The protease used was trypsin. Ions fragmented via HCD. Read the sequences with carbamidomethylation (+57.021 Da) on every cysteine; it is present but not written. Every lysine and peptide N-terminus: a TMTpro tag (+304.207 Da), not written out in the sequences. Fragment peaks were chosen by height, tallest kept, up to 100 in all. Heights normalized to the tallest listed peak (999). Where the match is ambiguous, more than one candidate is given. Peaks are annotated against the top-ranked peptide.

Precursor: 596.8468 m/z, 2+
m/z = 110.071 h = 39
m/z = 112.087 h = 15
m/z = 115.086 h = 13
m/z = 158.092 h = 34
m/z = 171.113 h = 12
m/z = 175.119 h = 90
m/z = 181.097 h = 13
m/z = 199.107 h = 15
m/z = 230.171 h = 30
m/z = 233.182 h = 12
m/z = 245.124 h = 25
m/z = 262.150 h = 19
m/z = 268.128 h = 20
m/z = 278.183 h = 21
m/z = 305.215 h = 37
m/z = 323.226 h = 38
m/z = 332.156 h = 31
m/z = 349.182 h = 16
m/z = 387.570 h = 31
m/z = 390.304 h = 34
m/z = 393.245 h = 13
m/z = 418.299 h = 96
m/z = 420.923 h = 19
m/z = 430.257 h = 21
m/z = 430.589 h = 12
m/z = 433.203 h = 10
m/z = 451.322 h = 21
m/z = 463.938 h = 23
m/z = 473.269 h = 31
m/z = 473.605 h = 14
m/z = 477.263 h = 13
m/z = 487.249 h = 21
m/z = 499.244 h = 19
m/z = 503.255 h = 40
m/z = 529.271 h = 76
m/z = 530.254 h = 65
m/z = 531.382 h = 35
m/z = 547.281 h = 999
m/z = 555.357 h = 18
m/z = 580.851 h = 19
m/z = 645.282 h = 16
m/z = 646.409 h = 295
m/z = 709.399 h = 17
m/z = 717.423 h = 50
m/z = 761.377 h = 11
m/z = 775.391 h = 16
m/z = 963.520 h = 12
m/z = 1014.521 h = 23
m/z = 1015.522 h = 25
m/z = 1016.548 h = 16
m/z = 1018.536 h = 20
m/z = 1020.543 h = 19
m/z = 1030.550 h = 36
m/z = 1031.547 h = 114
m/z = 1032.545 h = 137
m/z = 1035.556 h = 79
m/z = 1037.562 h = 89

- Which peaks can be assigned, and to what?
  y5 = 547.281, b3 = 646.409, b1 = 418.299, y1 = 175.119, y5-H2O = 529.271, y5-NH3 = 530.254, intact tag = 305.215, b2 = 531.382, y1-NH3 = 158.092, a1 = 390.304, y3-NH3 = 332.156, y2-NH3 = 245.124, y2 = 262.150, y7 = 775.391, y6-NH3 = 645.282, y3 = 349.182, imm(R-NH3) = 112.087, internal-PT = 199.107, internal-PT-H2O = 181.097, internal-PT-CO = 171.113, y4-NH3 = 433.203

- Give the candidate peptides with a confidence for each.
  LLDPTSSR, 99%

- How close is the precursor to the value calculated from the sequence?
  Compared with the calculated m/z (596.8465), the error amounts to +0.5 ppm.

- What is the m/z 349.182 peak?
  Peak m/z 349.182 -> y3: the last 3 residues (SSR), charge 1+.

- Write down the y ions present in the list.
  y1, y2, y3, y5 and y7.